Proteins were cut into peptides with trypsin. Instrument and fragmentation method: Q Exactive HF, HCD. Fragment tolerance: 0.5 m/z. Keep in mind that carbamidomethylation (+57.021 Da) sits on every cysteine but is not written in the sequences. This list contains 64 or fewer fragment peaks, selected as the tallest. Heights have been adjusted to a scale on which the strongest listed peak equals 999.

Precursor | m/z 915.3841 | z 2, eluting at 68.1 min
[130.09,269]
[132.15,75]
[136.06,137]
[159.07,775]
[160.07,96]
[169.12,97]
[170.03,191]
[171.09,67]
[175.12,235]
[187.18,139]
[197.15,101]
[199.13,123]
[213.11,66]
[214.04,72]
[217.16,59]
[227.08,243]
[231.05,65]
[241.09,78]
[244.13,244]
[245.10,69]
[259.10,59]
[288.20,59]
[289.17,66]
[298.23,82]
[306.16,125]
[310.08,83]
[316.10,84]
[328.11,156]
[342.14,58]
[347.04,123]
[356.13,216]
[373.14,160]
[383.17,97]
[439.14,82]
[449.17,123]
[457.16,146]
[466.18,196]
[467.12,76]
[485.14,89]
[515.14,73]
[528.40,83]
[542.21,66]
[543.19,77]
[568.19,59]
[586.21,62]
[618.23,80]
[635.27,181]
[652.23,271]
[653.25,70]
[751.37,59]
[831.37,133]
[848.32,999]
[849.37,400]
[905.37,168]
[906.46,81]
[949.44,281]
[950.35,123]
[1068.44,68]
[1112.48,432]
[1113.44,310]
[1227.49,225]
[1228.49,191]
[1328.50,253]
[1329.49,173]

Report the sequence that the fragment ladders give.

Charge 2+ and m/z 915.3841 put the neutral mass of the precursor at 1828.754 Da.

Series: y; read from: C-terminus; start: water plus a proton (19.018):
y1 175.12: +156.10 = R
y2 306.16: +131.04 = M
y3 466.18: +160.02 = C(+57.02)
y4 652.23: +186.05 = W
y5 751.37: +99.14 = V
y6 848.32: +96.95 = P
y7 949.44: +101.12 = T
y8 1112.48: +163.04 = Y
y9 1227.49: +115.01 = D
y10 1328.50: +101.01 = T
Step from the last y ion to MH+: 501.26 = a gap (residues unknown)

b ions: N-terminus first, starting mass one proton (1.007):
b2 244.13: +243.12 = possibly D + K/Q, or E + N, or G + W, or R + S (order not shown)
b3 373.14: +129.01 = E

b 373.14 plus y 1328.50 differs from the neutral mass plus two protons by 129.13 = E

Sequence with mass gaps: (243.12 Da)EETDYTPVWCMR.

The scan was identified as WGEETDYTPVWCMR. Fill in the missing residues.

243.12: WG, 243.101 by calculation
Total: 1828.755 Da calculated, 1828.754 Da from the precursor.

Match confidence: high
Peak assignments:
m/z 136.06: immonium Y
m/z 175.12: y1
m/z 227.08: b2-NH3
m/z 244.13: b2
m/z 288.20: y2-H2O
m/z 289.17: y2-NH3
m/z 306.16: y2
m/z 356.13: b3-NH3
m/z 373.14: b3
m/z 449.17: y3-NH3
m/z 466.18: y3
m/z 467.12: y3 iso1
m/z 485.14: b4-NH3
m/z 586.21: b5-NH3
m/z 635.27: y4-NH3
m/z 652.23: y4
m/z 653.25: y4 iso1
m/z 751.37: y5
m/z 831.37: y6-NH3
m/z 848.32: y6
m/z 849.37: y6 iso1
m/z 949.44: y7
m/z 950.35: y7 iso1
m/z 1112.48: y8
m/z 1113.44: y8 iso1
m/z 1227.49: y9
m/z 1228.49: y9 iso1
m/z 1328.50: y10
m/z 1329.49: y10 iso1